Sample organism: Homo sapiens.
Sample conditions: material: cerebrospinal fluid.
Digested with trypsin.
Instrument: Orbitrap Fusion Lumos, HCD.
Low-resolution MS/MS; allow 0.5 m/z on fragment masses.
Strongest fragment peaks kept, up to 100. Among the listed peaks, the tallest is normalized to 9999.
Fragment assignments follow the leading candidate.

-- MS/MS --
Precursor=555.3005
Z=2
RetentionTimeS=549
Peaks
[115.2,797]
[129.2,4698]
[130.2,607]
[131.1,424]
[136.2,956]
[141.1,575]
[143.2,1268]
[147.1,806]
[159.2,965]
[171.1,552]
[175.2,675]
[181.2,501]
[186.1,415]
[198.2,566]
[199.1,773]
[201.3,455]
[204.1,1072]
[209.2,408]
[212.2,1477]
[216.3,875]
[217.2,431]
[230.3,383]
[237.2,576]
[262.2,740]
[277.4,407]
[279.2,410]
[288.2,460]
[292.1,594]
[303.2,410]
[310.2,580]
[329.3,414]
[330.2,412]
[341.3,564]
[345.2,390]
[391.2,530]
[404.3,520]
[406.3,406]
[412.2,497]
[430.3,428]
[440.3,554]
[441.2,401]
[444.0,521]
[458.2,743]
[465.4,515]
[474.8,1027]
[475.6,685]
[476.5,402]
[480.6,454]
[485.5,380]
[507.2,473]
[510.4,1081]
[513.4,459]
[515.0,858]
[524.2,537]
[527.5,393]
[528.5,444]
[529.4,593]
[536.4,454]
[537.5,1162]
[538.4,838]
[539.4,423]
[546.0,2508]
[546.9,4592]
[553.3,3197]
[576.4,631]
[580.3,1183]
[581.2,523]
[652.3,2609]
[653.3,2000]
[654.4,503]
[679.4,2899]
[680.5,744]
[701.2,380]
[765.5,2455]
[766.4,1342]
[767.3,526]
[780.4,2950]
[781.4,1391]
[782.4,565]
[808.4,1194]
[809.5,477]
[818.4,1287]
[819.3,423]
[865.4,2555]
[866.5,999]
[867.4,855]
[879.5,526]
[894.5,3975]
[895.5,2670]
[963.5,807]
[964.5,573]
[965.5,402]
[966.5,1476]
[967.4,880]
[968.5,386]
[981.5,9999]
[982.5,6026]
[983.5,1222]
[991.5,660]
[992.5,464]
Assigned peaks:
| m/z | ion |
|---|---|
| 175.2 | y1 +R |
| 262.2 | y2 +S |
| 553.3 | y4 +YQ |
| 652.3 | y5 +V |
| 765.5 | y6 +L |
| 894.5 | y7 +Q[Deamidated] |
| 981.5 | y8 +S |
| 216.3 | b2 +KS |
| 345.2 | b3 +Q[Deamidated] |
| 458.2 | b4 +L |
| 963.5 | y8-18 |
| 198.2 | b2-18 |
| 199.1 | b2-17 |
| 440.3 | b4-18 |
| 430.3 | a4 |
| 136.2 | imm. Y |
| 766.4 | y6 13C |
| 895.5 | y7 13C |
| 982.5 | y8 13C |
ID: KSQ[Deamidated]LVYQSR 98%
Modified residues: deamidation on Q3
Calculated mass: 1108.5877 Da
Mass error: -1.1 ppm
Intensity explained: 36%
Protein match: Galectin-3-binding protein (LGALS3BP, Q08380)
Organism: Homo sapiens